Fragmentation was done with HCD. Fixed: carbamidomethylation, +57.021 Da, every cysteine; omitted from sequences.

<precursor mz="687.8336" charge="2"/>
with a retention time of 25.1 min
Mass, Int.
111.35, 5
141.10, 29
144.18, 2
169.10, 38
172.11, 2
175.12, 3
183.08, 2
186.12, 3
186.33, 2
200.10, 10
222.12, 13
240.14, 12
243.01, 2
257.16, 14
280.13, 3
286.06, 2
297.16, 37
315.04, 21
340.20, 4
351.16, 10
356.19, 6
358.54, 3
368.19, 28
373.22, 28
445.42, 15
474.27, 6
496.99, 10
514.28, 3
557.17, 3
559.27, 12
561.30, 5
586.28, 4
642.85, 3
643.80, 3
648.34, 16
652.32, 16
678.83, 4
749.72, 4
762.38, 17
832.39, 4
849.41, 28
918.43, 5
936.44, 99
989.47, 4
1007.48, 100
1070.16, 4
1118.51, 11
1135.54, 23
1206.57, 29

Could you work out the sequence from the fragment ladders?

Precursor m/z 687.8336 at 2+ works out to 1373.653 Da neutral mass.

y ladder, read from the C-terminal end, beginning with water plus a proton (19.018):
y1 175.12: +156.10 = R
y3 373.22: +198.10 = a gap that may be P + T (this step gives no order)
y4 474.27: +101.05 = T
y5 561.30: +87.03 = S
y6 648.34: +87.04 = S
y7 762.38: +114.04 = N
y8 849.41: +87.03 = S
y9 936.44: +87.03 = S
y10 1007.48: +71.04 = A
y11 1135.54: +128.06 = Q
y12 1206.57: +71.03 = A
What remains between the final y ion and the whole peptide (MH+)? 168.09 = a gap that may be A + P (this step gives no order)

Series: b; read from: N-terminus; start: a proton (1.007):
b2 169.10: +168.09 = a gap that may be A + P (this step gives no order)
b3 240.14: +71.04 = A
b4 368.19: +128.05 = Q

What the steps support is <gap 168.09>AQASSNSST<gap 198.10>R; they leave the rest open.

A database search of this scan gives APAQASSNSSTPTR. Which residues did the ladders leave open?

168.09: AP, 168.090 by calculation
198.10: PT, 198.100 by calculation
Calculated mass 1373.654 Da; observed 1373.653 Da.

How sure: 0.99
Interpreted peaks: 141.10 a2; 169.10 b2; 172.11 internal-AQ-CO; 175.12 y1; 200.10 internal-AQ; 222.12 b3-H2O; 240.14 b3; 297.16 internal-PAQ; 340.20 a4; 351.16 b4-NH3; 356.19 y3-NH3; 368.19 b4; 373.22 y3; 474.27 y4; 559.27 y11-H2O++; 561.30 y5; 648.34 y6; 652.32 y13++; 678.83 p-H2O++; 762.38 y7; 832.39 y8-NH3; 849.41 y8; 918.43 y9-H2O; 936.44 y9; 989.47 y10-H2O; 1007.48 y10; 1118.51 y11-NH3; 1135.54 y11; 1206.57 y12